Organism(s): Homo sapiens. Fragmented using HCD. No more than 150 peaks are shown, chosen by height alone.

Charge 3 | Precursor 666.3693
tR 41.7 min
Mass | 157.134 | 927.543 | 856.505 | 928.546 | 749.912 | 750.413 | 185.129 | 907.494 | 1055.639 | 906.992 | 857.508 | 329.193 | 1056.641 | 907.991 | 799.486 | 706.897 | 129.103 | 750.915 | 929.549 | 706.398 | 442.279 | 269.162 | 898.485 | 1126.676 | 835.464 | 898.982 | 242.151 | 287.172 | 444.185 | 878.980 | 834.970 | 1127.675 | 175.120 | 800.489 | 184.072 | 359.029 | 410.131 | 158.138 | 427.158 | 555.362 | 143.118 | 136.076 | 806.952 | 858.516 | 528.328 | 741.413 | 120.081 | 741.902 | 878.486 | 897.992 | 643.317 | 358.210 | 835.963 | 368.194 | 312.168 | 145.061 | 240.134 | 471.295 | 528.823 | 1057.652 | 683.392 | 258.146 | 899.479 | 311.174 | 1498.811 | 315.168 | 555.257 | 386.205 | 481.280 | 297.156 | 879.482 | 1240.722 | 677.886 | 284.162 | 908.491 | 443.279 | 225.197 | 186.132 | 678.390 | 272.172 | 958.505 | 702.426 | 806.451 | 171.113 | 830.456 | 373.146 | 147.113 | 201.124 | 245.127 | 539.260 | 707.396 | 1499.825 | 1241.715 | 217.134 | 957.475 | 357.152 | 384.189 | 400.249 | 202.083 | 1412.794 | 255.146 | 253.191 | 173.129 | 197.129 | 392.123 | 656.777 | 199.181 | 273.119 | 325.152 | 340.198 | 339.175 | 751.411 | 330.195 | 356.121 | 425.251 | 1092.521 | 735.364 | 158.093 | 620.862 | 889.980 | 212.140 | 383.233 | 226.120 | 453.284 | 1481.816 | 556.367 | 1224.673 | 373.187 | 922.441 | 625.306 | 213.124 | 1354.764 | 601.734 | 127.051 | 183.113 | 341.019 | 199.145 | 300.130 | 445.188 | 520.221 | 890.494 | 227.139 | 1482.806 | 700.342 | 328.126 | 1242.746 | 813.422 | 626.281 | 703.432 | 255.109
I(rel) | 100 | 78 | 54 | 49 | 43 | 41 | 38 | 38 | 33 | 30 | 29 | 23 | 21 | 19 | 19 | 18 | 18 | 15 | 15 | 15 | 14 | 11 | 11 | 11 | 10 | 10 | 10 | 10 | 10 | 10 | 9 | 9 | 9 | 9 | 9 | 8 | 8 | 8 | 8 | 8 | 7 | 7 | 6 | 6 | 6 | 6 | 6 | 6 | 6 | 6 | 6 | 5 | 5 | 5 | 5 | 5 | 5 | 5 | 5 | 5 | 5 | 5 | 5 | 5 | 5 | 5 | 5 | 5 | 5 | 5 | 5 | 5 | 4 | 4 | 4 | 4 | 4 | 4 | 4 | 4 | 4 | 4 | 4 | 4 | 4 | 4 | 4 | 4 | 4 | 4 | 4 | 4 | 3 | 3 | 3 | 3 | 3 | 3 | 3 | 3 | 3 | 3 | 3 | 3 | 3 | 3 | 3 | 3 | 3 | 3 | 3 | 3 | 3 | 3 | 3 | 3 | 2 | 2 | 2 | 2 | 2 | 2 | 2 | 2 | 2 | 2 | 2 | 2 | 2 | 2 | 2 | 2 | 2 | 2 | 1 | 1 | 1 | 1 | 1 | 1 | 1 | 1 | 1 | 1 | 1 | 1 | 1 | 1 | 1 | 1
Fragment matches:
y9: 927.543
y10: 1055.639
y10^2+: 528.328
y11: 1126.676
y12: 1240.722
y12^2+: 620.862
y13: 1354.764
y13^2+: 677.886
y14^2+: 706.398
y15: 1498.811
y15^2+: 749.912
y16^2+: 806.451
y17^2+: 834.970
y18^2+: 878.486
y19^2+: 906.992
b2: 185.129
b3: 242.151
b5: 386.205
y19-H2O^2+: 897.992
y19-NH3^2+: 898.485
b4-H2O: 311.174
b5-H2O: 368.194
b6-H2O: 481.280
a2: 157.134
a5: 358.210
internal GS-H2O: 127.051
internal LG-CO: 143.118
internal GS: 145.061
internal LG: 171.113
internal IS-CO: 173.129
internal IS-H2O: 183.113
internal GSG-H2O: 184.072
internal IS: 201.124
internal GSG: 202.083
internal PF-CO: 217.134
internal AGP: 226.120
internal LGS-H2O: 240.134
internal PF: 245.127
internal LGS: 258.146
internal NNA: 300.130
internal LGSG: 315.168
internal GNNA: 357.152
internal SGNN: 373.146
internal AGPF: 373.187
internal PFIL: 471.295
Imm-F: 120.081
a2 13C: 158.138
b2 13C: 186.132
y13^2+ 13C: 678.390
y14^2+ 13C: 706.897
y14^2+ 13C2: 707.396
y15^2+ 13C: 750.413
y15^2+ 13C2: 750.915
y15^2+ 13C3: 751.411
y16^2+ 13C: 806.952
y17^2+ 13C: 835.464
y17^2+ 13C2: 835.963
y18^2+ 13C: 878.980
y18^2+ 13C2: 879.482
y19-NH3^2+ 13C: 898.982
y19-NH3^2+ 13C2: 899.479
y19^2+ 13C: 907.494
y19^2+ 13C2: 907.991
y19^2+ 13C3: 908.491
y9 13C: 928.546
y9 13C2: 929.549
y10 13C: 1056.641
y10 13C2: 1057.652
y11 13C: 1127.675
y12 13C: 1241.715
y15 13C: 1499.825
Candidates, best first:
- ALGSGISGNNAKRAGPFILGP, 98%
Chemical formula: C88H145N27O26
Bonds covered: 11 of 20
Protein match: Serine/threonine-protein kinase 40 (STK40, Q8N2I9)
Protein positions: 19-39
Order not fixed by the main ion series: A1-L2, R13-P21